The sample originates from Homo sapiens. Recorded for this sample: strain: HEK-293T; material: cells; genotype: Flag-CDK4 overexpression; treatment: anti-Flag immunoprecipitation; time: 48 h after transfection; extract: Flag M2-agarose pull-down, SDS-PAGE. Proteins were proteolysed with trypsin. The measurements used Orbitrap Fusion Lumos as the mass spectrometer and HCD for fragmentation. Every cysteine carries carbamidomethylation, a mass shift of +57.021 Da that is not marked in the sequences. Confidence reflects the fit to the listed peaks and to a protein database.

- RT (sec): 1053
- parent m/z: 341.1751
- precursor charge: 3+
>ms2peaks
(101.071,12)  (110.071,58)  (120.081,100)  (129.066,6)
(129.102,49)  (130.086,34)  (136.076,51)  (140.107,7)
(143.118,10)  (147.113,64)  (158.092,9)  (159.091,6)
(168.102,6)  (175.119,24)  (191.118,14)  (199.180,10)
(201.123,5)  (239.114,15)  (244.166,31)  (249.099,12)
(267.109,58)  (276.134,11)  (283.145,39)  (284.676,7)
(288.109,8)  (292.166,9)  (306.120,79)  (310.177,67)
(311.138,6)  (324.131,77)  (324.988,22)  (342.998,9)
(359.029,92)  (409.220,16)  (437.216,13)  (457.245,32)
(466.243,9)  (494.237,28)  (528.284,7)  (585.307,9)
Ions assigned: 147.113 -> y1 | 310.177 -> y2 | 457.245 -> y3 | 528.284 -> y4 | 585.307 -> y5 | 267.109 -> b2 | 324.131 -> b3 | 437.216 -> b4 | 494.237 -> b5 | 283.145 -> b6(2+) | 129.102 -> y1-H2O | 130.086 -> y1-NH3 | 292.166 -> y2-H2O | 249.099 -> b2-H2O | 306.120 -> b3-H2O | 239.114 -> a2 | 409.220 -> a4 | 466.243 -> a5 | 101.071 -> int. GA-CO | 129.066 -> int. GA | 276.134 -> int. GAF | 311.138 -> int. FY | 110.071 -> immonium H | 120.081 -> immonium F | 136.076 -> immonium Y
Peptide: HEGLGAFYK, 0.99
Elemental formula: C48H68N12O13
Calculated mass: 1020.5029 Da
Explained intensity: 77%
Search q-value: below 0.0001
Protein match: Mitochondrial adenyl nucleotide antiporter SLC25A24 (SLC25A24, Q6NUK1)
Location: 337-345
Taxon: Homo sapiens
Neutral mass: 1020.503 Da
Order taken from the database: H1-E2